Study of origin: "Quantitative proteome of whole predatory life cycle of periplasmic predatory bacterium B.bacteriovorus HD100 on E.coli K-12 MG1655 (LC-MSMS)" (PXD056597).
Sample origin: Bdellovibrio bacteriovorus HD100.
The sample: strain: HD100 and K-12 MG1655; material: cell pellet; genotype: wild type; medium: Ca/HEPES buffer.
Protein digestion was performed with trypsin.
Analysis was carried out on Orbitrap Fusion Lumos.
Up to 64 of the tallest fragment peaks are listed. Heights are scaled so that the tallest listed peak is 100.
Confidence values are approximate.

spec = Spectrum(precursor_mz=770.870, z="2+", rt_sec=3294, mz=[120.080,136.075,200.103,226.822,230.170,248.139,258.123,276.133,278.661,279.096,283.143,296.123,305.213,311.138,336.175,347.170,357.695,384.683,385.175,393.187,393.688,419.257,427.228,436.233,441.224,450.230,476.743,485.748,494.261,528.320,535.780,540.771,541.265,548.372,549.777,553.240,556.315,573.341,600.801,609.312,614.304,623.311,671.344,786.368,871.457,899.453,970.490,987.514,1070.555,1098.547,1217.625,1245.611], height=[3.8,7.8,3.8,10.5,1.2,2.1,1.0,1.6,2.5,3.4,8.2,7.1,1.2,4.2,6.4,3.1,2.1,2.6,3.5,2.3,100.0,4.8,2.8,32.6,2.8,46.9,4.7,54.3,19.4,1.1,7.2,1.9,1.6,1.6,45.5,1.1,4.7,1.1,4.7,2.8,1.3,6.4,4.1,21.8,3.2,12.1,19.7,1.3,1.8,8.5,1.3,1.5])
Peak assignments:
| m/z | ion |
|---|---|
| 296.123 | y2 |
| 419.257 | b1 |
| 556.315 | b2 |
| 671.344 | b3 |
| 786.368 | b4 |
| 899.453 | b5 |
| 450.230 | b5^2 |
| 970.490 | b6 |
| 485.748 | b6^2 |
| 1098.547 | b7 |
| 549.777 | b7^2 |
| 1245.611 | b8 |
| 623.311 | b8^2 |
| 279.096 | y2-17 |
| 553.240 | y4-18 |
| 441.224 | b5-18^2 |
| 476.743 | b6-18^2 |
| 540.771 | b7-18^2 |
| 541.265 | b7-17^2 |
| 614.304 | b8-18^2 |
| 528.320 | a2 |
| 871.457 | a5 |
| 1070.555 | a7 |
| 1217.625 | a8 |
| 200.103 | int AQ |
| 248.139 | int QF-28 |
| 276.133 | int QF |
| 283.143 | int FY-28 |
| 311.138 | int FY |
| 347.170 | int AQF |
| 120.080 | F immonium |
| 136.075 | Y immonium |
| 305.213 | whole tag |
Peptide call: [+304.2071]-NHDDIAQFYN
Probability: 99%
Monoisotopic mass: 1539.7279 Da
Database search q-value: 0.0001
Taxon: Bdellovibrio bacteriovorus
Order not shown by the fragments: Y9-N10